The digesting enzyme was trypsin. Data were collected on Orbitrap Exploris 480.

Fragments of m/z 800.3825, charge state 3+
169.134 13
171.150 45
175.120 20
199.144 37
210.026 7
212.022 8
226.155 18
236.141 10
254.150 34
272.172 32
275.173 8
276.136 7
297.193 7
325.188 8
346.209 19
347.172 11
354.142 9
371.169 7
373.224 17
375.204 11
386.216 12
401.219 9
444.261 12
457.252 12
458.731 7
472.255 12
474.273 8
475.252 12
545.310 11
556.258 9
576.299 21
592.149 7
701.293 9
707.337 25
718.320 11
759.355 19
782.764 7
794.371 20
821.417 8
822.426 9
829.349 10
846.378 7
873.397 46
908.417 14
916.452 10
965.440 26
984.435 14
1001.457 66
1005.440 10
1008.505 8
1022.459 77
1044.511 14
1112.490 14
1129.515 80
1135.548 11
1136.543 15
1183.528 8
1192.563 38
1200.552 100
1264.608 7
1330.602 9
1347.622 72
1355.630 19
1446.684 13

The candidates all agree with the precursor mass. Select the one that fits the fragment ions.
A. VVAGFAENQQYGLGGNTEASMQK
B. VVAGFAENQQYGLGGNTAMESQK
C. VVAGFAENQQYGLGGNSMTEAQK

Answer: C

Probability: 0.99
Marked peaks:
* 171.150 = a2
* 199.144 = b2
* 275.173 = y2
* 276.136 = AGF internal
* 346.209 = y3
* 347.172 = AGFA internal
* 371.169 = NQQ internal
* 375.204 = VAGF internal
* 474.273 = b5
* 475.252 = y4
* 545.310 = b6
* 576.299 = y5
* 707.337 = y6
* 794.371 = y7
* 908.417 = y8
* 916.452 = b9
* 965.440 = y9
* 1005.440 = y10-NH3
* 1022.459 = y10
* 1044.511 = b10
* 1135.548 = y11
* 1136.543 = y11 isotope
* 1192.563 = y12
* 1264.608 = b12
* 1355.630 = y13